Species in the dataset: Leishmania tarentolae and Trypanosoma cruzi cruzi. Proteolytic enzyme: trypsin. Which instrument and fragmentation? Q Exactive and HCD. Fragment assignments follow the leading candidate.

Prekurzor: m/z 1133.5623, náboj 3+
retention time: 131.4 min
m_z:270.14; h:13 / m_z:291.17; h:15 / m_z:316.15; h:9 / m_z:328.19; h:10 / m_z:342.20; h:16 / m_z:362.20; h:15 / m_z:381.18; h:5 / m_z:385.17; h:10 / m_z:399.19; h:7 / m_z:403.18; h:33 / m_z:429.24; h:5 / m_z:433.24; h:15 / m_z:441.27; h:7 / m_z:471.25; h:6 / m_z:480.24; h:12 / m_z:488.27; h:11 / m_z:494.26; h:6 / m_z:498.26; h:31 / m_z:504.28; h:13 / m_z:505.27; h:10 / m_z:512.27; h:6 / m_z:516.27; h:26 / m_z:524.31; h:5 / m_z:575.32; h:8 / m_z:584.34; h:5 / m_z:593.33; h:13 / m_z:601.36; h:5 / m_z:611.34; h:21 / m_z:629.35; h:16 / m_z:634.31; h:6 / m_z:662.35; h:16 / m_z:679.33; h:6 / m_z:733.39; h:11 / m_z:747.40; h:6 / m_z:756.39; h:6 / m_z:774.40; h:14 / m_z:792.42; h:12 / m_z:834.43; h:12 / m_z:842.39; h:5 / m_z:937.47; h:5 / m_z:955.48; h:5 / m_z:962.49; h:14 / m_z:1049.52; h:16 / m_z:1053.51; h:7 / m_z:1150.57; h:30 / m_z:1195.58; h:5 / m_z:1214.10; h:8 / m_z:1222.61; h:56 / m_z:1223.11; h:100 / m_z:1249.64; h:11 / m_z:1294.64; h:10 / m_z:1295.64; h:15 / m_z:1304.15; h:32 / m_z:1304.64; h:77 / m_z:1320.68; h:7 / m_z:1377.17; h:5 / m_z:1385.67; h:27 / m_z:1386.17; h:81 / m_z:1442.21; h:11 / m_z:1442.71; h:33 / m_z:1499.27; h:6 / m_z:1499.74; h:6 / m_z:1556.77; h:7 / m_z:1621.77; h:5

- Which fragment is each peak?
  291.17  y3 +SGK
362.20  y4 +A
433.24  y5 +A
504.28  y6 +A
575.32  y7 +A
662.35  y8 +S
733.39  y9 +A
834.43  y10 +T
962.49  y12 +GA
1049.52  y13 +S
1150.57  y14 +T
1249.64  y15 +V
1320.68  y16 +A
1222.61  y26(2+)
1385.67  y28(2+) +YY
1442.21  y29(2+) +L
403.18  b4
516.27  b5 +L
629.35  b6 +L
792.42  b7 +Y
955.48  b8 +Y
1214.10  y26-NH3(2+)
1377.17  y28-NH3(2+)
270.14  b3-H2O
385.17  b4-H2O
498.26  b5-H2O
611.34  b6-H2O
774.40  b7-H2O
937.47  b8-H2O
488.27  a5
601.36  a6
316.15  internal TVD
328.19  internal VDL
342.20  internal DLL
429.24  internal TVDL
441.27  internal VDLL
505.27  internal DLLY
1223.11  y26(2+) M+1
1386.17  y28(2+) M+1
1442.71  y29(2+) M+1

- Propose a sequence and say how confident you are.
  STVDLLYYPLEENAERNAAVTSGATASAAAASGK [almost certain]